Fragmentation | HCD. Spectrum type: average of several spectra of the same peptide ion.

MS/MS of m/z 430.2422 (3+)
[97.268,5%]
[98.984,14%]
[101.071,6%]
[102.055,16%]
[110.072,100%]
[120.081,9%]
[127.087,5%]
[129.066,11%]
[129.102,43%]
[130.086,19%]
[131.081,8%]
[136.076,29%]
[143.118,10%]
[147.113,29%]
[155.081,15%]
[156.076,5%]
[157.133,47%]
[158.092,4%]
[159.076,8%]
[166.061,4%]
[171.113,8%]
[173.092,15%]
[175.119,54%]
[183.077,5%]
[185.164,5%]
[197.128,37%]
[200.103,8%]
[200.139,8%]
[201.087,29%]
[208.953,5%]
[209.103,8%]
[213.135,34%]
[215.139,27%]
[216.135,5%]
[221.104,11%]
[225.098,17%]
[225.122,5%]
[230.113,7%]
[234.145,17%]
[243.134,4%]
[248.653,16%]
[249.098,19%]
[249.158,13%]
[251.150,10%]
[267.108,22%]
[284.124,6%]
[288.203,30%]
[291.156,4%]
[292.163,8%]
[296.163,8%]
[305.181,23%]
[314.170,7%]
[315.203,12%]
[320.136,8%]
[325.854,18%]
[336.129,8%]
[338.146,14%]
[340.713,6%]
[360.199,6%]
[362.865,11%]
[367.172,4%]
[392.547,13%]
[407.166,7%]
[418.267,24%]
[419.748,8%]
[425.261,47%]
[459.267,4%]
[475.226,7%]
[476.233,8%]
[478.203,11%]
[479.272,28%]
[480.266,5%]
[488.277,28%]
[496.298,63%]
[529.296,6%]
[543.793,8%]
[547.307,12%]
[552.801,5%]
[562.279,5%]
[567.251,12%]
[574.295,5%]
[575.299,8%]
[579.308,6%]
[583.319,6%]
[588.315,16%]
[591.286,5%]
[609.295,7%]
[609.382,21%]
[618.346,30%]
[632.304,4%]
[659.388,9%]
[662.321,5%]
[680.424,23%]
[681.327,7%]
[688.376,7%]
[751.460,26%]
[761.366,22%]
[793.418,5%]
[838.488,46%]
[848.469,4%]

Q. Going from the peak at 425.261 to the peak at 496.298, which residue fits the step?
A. The residue matching the gap of 71.037 is alanine (A), residue mass 71.037.

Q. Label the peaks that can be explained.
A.
* 102.055 = imm E
* 110.072 = imm H
* 131.081 = internal SA-CO
* 157.133 = a(2)
* 158.092 = y(1)-NH3
* 159.076 = internal SA
* 173.092 = internal AE-CO
* 175.119 = y(1)
* 183.077 = internal AE-H2O
* 201.087 = internal AE
* 209.103 = internal AH
* 213.135 = y(3)^2
* 225.098 = internal HS
* 230.113 = internal SAA
* 248.653 = y(4)^2
* 249.098 = internal EH-H2O
* 251.150 = internal HI
* 267.108 = internal EH
* 288.203 = y(2)
* 296.163 = b(3)-H2O
* 314.170 = b(3)
* 320.136 = internal AEH-H2O
* 325.854 = y(9)^3
* 338.146 = internal AEH
* 340.713 = y(6)^2
* 367.172 = internal HSAA
* 392.547 = y(11)^3
* 419.748 = y(8)^2
* 425.261 = y(3)
* 479.272 = y(4)-NH3
* 488.277 = y(9)^2
* 496.298 = y(4)
* 543.793 = y(10)-H2O^2
* 552.801 = y(10)^2
* 579.308 = y(11)-H2O^2
* 588.315 = y(11)^2
* 591.286 = b(6)-H2O
* 609.295 = b(6)
* 609.382 = y(5)
* 662.321 = b(7)-H2O
* 680.424 = y(6)
* 751.460 = y(7)
* 793.418 = b(8)
* 838.488 = y(8)

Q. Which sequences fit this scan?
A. IAEHSAALAHIR
Probability correct: 0.99